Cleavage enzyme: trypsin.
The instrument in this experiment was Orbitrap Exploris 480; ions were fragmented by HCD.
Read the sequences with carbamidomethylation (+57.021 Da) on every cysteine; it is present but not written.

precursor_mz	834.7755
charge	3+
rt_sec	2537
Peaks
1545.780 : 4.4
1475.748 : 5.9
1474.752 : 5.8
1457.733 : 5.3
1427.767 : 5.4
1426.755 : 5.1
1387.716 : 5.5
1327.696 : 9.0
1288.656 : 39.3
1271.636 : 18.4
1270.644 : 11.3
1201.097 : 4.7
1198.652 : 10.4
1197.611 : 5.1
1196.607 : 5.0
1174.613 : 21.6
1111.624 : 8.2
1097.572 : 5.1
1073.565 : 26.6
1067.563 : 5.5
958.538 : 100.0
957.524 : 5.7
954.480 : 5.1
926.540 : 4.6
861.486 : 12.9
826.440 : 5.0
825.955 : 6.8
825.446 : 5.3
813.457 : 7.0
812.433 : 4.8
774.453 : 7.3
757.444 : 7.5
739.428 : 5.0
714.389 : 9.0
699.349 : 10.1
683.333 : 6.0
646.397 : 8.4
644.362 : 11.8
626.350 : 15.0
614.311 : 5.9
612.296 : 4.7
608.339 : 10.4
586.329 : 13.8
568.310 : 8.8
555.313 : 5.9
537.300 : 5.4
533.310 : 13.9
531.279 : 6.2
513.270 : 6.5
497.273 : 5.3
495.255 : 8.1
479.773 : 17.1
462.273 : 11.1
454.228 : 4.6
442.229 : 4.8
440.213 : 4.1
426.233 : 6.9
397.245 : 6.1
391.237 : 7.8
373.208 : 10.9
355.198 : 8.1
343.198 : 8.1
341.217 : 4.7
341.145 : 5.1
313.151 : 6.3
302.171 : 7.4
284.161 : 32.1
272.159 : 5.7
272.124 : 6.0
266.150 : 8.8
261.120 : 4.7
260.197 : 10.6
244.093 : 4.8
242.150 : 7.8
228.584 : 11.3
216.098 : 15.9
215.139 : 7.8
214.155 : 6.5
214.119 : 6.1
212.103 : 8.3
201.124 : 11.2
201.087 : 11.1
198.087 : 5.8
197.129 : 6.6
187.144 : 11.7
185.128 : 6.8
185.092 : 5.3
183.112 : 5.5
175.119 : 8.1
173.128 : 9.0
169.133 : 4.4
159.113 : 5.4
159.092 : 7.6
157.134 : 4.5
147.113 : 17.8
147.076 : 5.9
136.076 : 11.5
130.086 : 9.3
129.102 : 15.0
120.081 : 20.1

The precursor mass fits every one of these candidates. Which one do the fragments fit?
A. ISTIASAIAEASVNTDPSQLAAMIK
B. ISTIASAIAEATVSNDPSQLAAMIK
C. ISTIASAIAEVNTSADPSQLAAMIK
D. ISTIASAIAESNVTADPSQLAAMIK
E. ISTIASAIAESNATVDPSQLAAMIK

Choice A, ISTIASAIAEASVNTDPSQLAAMIK.

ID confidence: very strong
Fragment assignments: 129.102: y1-H2O, 130.086: y1-NH3, 147.113: y1, 157.134: int. IA-CO, 173.128: a2, 183.112: b2-H2O, 185.092: int. PS, 185.128: int. IA, 187.144: int. TI-CO, 197.129: int. TI-H2O, 198.087: int. NT-H2O, 201.087: int. AE, 201.124: b2, 214.119: int. VN, 214.155: int. QL-CO, 215.139: int. TI, 216.098: int. NT, 242.150: int. QL, 260.197: y2, 272.124: int. AEA, 272.159: int. IAS, 284.161: b3-H2O, 302.171: b3, 313.151: int. PSQ, 343.198: int. IASA, 373.208: int. STIA, 391.237: y3, 397.245: b4-H2O, 426.233: int. PSQL, 462.273: y4, 479.773: y9^2, 497.273: int. PSQLA, 533.310: y5, 555.313: b6-H2O, 568.310: int. PSQLAA, 626.350: b7-H2O, 644.362: b7, 646.397: y6, 739.428: b8-H2O, 757.444: b8, 774.453: y7, 861.486: y8, 957.524: b10, 958.538: y9, 1073.565: y10, 1174.613: y11, 1270.644: y12-H2O, 1271.636: y12-NH3, 1288.656: y12, 1387.716: y13, 1457.733: y14-NH3, 1474.752: y14, 1475.748: y14 isotope, 1545.780: y15